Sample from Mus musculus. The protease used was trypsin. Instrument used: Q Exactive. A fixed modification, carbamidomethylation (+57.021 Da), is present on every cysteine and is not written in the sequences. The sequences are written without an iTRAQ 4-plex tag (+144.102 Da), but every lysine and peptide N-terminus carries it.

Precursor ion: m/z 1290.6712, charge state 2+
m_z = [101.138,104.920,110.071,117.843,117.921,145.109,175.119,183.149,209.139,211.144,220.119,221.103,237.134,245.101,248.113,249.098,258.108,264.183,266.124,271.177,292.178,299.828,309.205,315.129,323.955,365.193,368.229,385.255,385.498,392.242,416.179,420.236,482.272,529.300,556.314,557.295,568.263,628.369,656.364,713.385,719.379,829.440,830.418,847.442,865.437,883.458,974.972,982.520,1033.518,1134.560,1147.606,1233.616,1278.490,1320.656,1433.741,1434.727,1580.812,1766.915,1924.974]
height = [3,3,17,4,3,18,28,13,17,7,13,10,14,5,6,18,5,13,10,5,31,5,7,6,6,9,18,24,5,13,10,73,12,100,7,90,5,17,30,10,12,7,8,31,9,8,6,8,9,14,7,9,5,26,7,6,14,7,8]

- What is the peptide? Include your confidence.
  FQHVGTSVFLSVTGEQYGNPIR 99%

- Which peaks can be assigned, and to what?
  - immonium H, 110.071
- cleaved tag, 145.109
- y1, 175.119
- int PI-CO, 183.149
- int HV-CO, 209.139
- int PI, 211.144
- int HV, 237.134
- int EQ, 258.108
- a1, 264.183
- int QH, 266.124
- y2-NH3, 271.177
- b1, 292.178
- int GEQ, 315.129
- int QHV, 365.193
- y3-NH3, 368.229
- y3, 385.255
- a2, 392.242
- int TGEQ, 416.179
- b2, 420.236
- y4-NH3, 482.272
- a3, 529.300
- y5, 556.314
- b3, 557.295
- a4, 628.369
- b4, 656.364
- b5, 713.385
- y6, 719.379
- y7-NH3, 830.418
- y7, 847.442
- b7-H2O, 883.458
- b8-H2O, 982.520
- y10, 1134.560
- b9, 1147.606
- y11, 1233.616
- y12, 1320.656
- y13, 1433.741
- y14, 1580.812
- y16, 1766.915
- y18, 1924.974

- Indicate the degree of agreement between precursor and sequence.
  Using the theoretical m/z of 1290.6700, one obtains an error of +0.9 ppm.

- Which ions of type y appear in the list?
  y1, y3, y5, y6, y7, y10, y11, y12, y13, y14, y16 and y18.